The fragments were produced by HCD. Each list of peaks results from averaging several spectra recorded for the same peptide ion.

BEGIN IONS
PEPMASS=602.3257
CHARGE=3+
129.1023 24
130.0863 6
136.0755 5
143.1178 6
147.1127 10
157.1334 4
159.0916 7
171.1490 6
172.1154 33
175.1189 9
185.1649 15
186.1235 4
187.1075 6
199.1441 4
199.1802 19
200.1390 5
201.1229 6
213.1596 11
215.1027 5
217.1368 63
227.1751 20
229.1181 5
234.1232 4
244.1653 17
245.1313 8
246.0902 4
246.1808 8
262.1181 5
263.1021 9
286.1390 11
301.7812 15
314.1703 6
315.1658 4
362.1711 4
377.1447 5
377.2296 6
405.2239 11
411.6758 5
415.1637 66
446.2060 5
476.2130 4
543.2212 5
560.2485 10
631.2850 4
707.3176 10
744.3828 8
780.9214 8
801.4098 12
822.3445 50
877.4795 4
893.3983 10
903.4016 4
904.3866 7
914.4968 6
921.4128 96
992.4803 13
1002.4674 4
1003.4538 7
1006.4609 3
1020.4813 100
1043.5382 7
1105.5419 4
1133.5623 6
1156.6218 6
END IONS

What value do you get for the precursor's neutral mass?
1803.955 Da, the result of (m/z minus 1.00728) times 3.

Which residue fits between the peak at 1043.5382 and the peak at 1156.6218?
The spacing of 113.0836 matches leucine or isoleucine (L/I), whose residue mass is 113.0841.

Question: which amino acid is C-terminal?
It is lysine (K).

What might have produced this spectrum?
MIPGLHLELGPNSAEVK
How sure: 99%

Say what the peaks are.
y1: 147.1127
y2: 246.1808
y7: 744.3828
y8: 801.4098
y9: 914.4968
y10: 1043.5382
y11: 1156.6218
y15²⁺: 780.9214
b2: 245.1313
y1-H2O: 129.1023
y1-NH3: 130.0863
y6-H2O²⁺: 315.1658
a2: 217.1368

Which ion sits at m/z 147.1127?
m/z 147.1127, ion y1, the last residue (K), charge 1+.

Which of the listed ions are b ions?
b2.

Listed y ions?
y1, y2, y7, y8, y9, y10, y11 and y15.

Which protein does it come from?
Translocation and assembly module subunit TamB (tamB, P39321), residues 514 to 530.